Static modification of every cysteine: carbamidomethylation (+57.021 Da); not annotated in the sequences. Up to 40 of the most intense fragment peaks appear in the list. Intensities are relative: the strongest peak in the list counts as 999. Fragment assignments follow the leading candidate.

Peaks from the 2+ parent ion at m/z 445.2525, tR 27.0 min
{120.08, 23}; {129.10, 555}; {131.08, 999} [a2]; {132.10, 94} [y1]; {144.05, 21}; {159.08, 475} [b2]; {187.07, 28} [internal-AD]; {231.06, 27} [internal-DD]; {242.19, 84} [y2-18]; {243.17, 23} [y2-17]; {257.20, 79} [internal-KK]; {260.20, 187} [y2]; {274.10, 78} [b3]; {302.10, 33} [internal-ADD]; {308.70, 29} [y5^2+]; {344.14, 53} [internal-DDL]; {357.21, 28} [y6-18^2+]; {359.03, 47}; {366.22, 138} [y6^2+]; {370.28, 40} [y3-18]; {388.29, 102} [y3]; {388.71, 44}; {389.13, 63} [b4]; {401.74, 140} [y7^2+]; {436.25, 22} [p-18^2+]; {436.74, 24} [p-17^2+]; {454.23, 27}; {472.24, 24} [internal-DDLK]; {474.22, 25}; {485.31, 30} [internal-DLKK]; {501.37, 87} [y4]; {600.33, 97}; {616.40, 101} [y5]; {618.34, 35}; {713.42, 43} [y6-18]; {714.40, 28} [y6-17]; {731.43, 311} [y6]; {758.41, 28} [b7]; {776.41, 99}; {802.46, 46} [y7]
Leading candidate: SADDLKKL
P(correct): 99%
Next best: -
Elemental formula: C38H68N10O14
Error: -1.3 ppm
Explained intensity: 78%
Bonds covered: 7 of 7
Protein match: 2',3'-cyclic-nucleotide 3'-phosphodiesterase (CNP, P09543)
Residues: 170-177
Precursor neutral mass: 888.490 Da
Stretches of unproven order: none

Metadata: Sample origin: Homo sapiens. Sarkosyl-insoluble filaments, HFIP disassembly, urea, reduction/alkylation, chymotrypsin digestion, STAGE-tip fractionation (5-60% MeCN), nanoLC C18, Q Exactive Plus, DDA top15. Experimental condition: material: prefrontal cortex, sarkosyl-insoluble filament extract; clinical group: FTLD-TDP type C; extract: sarkosyl-insoluble, chymotrypsin digest; fraction: 1. Digested with chymotrypsin. Spectra from Q Exactive Plus, fragmentation method HCD.